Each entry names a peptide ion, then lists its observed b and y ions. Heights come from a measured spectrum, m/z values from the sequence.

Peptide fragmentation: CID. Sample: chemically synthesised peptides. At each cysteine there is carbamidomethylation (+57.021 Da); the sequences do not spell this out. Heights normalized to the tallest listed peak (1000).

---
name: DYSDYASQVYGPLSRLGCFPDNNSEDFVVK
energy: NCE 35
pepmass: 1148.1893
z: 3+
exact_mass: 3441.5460
mz: [481.157, 492.318, 607.345, 632.296, 644.220, 705.830, 715.257, 785.846, 802.289, 814.357, 823.420, 851.889, 870.898, 908.431, 930.348, 936.942, 937.463, 948.949, 992.465, 1016.957, 1029.416, 1051.505, 1090.491, 1097.533, 1126.044, 1166.532, 1192.479, 1196.531, 1207.576, 1249.501, 1257.110, 1263.585, 1321.139, 1346.554, 1354.090, 1364.655, 1410.654, 1459.638, 1539.219, 1546.670, 1549.659, 1570.684, 1582.735, 1627.706, 1648.728, 1702.771, 1740.790, 1815.855]
height: [20, 30, 30, 40, 40, 30, 70, 30, 30, 60, 30, 20, 30, 40, 60, 10, 50, 70, 200, 20, 220, 70, 170, 310, 820, 20, 110, 30, 1000, 60, 400, 200, 40, 10, 10, 440, 70, 40, 20, 20, 10, 20, 40, 50, 40, 30, 20, 20]
annotation: ["b4", "y4", "y5", "y11++", "b5", "y12++", "b6", "y13++", "b7", "y14++", "y7", "b15++", "y15++", "b16++", "b8", "b17++", "y8", "y16++", "y17++", "b18++", "b9", "y9", "b19++", "y19++", "y20++", "y10", "b10", "b21++", "y21++", "b11", "y22++", "y11", "y23++", "b12", "b24++", "y24++", "y12", "b13", "y27++", "b14", "b27++", "y13", "y28++", "y14", "b29++", "b15", "y15", "b16"]

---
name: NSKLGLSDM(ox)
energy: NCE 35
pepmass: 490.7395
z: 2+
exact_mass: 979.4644
mz: [166.053, 202.082, 281.080, 330.177, 368.112, 408.217, 433.718, 443.261, 481.196, 500.283, 538.218, 613.367, 651.302, 700.399, 779.397, 815.426, 866.429]
height: [100, 100, 100, 100, 420, 30, 120, 150, 1000, 60, 190, 360, 350, 90, 310, 160, 30]
annotation: ["y1", "b2", "y2", "b3", "y3", "b8++", "y8++", "b4", "y4", "b5", "y5", "b6", "y6", "b7", "y7", "b8", "y8"]

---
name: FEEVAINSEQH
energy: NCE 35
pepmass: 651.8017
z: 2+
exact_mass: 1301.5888
mz: [277.118, 284.135, 406.161, 413.178, 500.210, 505.229, 513.746, 576.266, 578.267, 614.253, 689.350, 727.337, 798.374, 803.393, 890.425, 897.442, 1019.468, 1026.485, 1147.527]
height: [280, 20, 300, 80, 280, 420, 80, 380, 30, 1000, 500, 680, 980, 110, 70, 330, 20, 370, 20]
annotation: ["b2", "y2", "b3", "y3", "y4", "b4", "y9++", "b5", "y10++", "y5", "b6", "y6", "y7", "b7", "b8", "y8", "b9", "y9", "b10"]

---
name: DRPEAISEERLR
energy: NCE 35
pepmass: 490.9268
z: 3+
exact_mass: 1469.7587
mz: [175.119, 222.656, 272.135, 287.177, 288.203, 395.214, 498.231, 551.796, 569.268, 592.289, 600.323, 648.831, 682.352, 898.427]
height: [105, 211, 105, 1000, 105, 53, 53, 105, 263, 263, 895, 211, 105, 211]
annotation: ["y1", "y3++", "b2", "y4++", "y2", "y6++", "b4", "y9++", "b5", "b10++", "y10++", "b11++", "b6", "b8"]

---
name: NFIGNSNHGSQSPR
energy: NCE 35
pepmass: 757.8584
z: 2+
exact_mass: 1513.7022
mz: [262.119, 272.172, 359.204, 375.203, 384.691, 432.224, 441.712, 442.704, 485.228, 487.262, 542.250, 546.267, 570.761, 574.294, 627.303, 631.316, 633.299, 670.803, 700.837, 747.342, 768.375, 882.418, 884.401, 941.422, 969.450, 1028.454, 1083.493, 1140.514, 1156.513, 1243.545, 1253.598, 1340.598]
height: [100, 90, 160, 230, 20, 30, 20, 20, 40, 80, 80, 20, 630, 190, 840, 730, 50, 20, 280, 10, 370, 300, 280, 100, 350, 50, 200, 1000, 140, 90, 180, 10]
annotation: ["b2", "y2", "y3", "b3", "y7++", "b4", "y8++", "b8++", "y9++", "y4", "y10++", "b5", "y11++", "y5", "y12++", "y6", "b6", "b13++", "y13++", "b7", "y7", "y8", "b8", "b9", "y9", "b10", "y10", "y11", "b11", "b12", "y12", "b13"]

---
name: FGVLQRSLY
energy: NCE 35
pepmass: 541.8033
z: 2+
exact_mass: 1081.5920
mz: [182.081, 205.097, 295.165, 304.166, 351.208, 382.197, 390.224, 394.724, 417.250, 439.758, 451.266, 468.269, 538.298, 666.357, 701.409, 779.441, 788.441, 878.509, 901.525, 935.531]
height: [239, 239, 164, 492, 60, 30, 75, 149, 149, 119, 821, 164, 30, 821, 239, 1000, 343, 149, 582, 90]
annotation: ["y1", "b2", "y2", "b3", "b6++", "y3", "y6++", "b7++", "b4", "y7++", "b8++", "y8++", "y4", "y5", "b6", "y6", "b7", "y7", "b8", "y8"]

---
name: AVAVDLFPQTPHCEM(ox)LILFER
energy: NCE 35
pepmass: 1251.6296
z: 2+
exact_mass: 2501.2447
mz: [451.230, 456.245, 564.314, 569.329, 677.398, 682.328, 716.398, 730.855, 781.379, 790.482, 893.934, 937.518, 941.509, 967.469, 1024.011, 1026.518, 1042.557, 1066.560, 1081.524, 1131.058, 1164.574, 1166.577, 1226.591, 1276.668, 1363.650, 1436.699, 1460.703, 1561.750, 1565.742, 1689.809, 1712.777, 1786.861, 1825.861, 1933.930, 1938.945]
height: [71, 18, 161, 71, 54, 54, 179, 54, 36, 36, 679, 71, 36, 286, 375, 18, 89, 36, 107, 89, 18, 54, 107, 54, 36, 18, 643, 143, 54, 36, 18, 1000, 36, 71, 71]
annotation: ["y3", "b5", "y4", "b6", "y5", "y10++", "b7", "y11++", "y12++", "y6", "y14++", "y7", "b9", "y15++", "y16++", "b18++", "b10", "y8", "y17++", "y18++", "b20++", "y19++", "y9", "b12", "y10", "b13", "y11", "y12", "b14", "y13", "b15", "y14", "b16", "y15", "b17"]

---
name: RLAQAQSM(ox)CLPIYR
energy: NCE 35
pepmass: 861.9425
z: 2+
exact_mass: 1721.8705
mz: [338.182, 469.288, 528.254, 531.745, 540.325, 548.319, 661.403, 668.384, 727.350, 755.416, 821.434, 902.451, 1055.501, 1062.482, 1175.566, 1254.597, 1385.703, 1548.766, 1566.777]
height: [20, 30, 30, 120, 30, 100, 80, 50, 30, 40, 1000, 20, 20, 20, 170, 20, 60, 70, 30]
annotation: ["y2", "b4", "y8++", "b9++", "b5", "y4", "y5", "b6", "y12++", "b7", "y6", "b8", "y8", "b9", "b10", "y10", "b12", "b13", "y13"]